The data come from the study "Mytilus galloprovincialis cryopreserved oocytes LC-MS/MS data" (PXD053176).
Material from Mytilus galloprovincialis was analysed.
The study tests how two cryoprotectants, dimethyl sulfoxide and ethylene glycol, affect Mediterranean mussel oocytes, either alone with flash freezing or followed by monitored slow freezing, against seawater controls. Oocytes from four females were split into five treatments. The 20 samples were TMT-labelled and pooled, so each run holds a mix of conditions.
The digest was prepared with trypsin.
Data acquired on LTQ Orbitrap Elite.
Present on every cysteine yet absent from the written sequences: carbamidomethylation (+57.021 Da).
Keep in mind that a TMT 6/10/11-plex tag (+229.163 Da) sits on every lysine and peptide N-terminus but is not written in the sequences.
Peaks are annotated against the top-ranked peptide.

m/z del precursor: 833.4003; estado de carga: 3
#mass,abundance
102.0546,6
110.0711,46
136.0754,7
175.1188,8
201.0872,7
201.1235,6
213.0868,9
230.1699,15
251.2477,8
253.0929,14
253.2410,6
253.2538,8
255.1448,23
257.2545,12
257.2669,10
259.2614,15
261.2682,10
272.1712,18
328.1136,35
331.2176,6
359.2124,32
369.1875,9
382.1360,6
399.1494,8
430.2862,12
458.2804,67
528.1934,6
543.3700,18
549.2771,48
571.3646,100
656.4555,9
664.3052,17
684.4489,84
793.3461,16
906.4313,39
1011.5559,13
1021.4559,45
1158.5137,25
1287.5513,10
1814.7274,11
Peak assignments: [(175.1188, "y1"), (272.1712, "y2"), (549.2771, "y4"), (664.3052, "y5"), (793.3461, "y6"), (906.4313, "y7"), (1021.4559, "y8"), (1158.5137, "y9"), (1287.5513, "y10"), (359.2124, "b1"), (458.2804, "b2"), (571.3646, "b3"), (684.4489, "b4"), (1011.5559, "b7"), (255.1448, "y2-NH3"), (369.1875, "y3-NH3"), (331.2176, "a1"), (430.2862, "a2"), (543.3700, "a3"), (656.4555, "a4"), (201.0872, "AE internal"), (213.0868, "PD internal"), (253.0929, "HD internal"), (328.1136, "PDD internal"), (382.1360, "EHD internal"), (399.1494, "PDDA internal"), (528.1934, "PDDAE internal"), (102.0546, "immonium E"), (110.0711, "immonium H"), (136.0754, "immonium Y"), (230.1699, "cleaved tag")]
Possible identities:
- EVIIPDDAEEHDLEDYNPR | 99%
Explained intensity: 90% | Backbone bonds with an ion: 14 of 18 | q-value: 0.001 | Species: Mytilus galloprovincialis